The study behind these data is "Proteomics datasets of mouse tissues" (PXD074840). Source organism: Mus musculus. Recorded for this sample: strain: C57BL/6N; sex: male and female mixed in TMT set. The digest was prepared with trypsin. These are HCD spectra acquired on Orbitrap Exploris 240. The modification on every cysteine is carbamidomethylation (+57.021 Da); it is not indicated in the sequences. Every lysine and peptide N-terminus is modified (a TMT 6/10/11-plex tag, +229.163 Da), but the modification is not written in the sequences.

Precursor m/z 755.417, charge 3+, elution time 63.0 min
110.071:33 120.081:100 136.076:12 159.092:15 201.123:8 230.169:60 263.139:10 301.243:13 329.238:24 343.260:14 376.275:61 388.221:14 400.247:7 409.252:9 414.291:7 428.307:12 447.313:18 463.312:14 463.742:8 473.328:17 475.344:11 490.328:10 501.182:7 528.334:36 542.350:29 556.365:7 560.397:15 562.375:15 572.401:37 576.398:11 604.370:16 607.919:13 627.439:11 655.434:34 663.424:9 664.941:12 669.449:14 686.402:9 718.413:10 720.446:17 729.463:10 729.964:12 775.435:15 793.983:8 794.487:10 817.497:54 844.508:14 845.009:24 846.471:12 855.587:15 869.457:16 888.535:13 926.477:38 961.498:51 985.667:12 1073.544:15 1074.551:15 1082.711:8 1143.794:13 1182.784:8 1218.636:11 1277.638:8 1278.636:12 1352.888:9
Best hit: AINPEN(deam)GFFGVAPGTSVK
Confidence in the match: 0.95
Calculated monoisotopic mass: 2263.2254 Da; Protein match: Phosphoenolpyruvate carboxykinase, cytosolic [GTP] (Pck1, Q9Z2V4); Location: 325-342; Organism: Mus musculus
Explained peaks:
376.275 → y_1 +K
475.344 → y_2 +V
562.375 → y_3 +S
663.424 → y_4 +T
720.446 → y_5 +G
817.497 → y_6 +P
409.252 → y_6^2
888.535 → y_7 +A
414.291 → b_2 +AI
528.334 → b_3 +N
869.457 → b_6 +PEN(deam)
926.477 → b_7 +G
1073.544 → b_8 +F
1277.638 → b_10 +FG
400.247 → y_6-H2O^2
120.081 → F immonium
230.169 → intact tag
1074.551 → b_8 13C
1278.636 → b_10 13C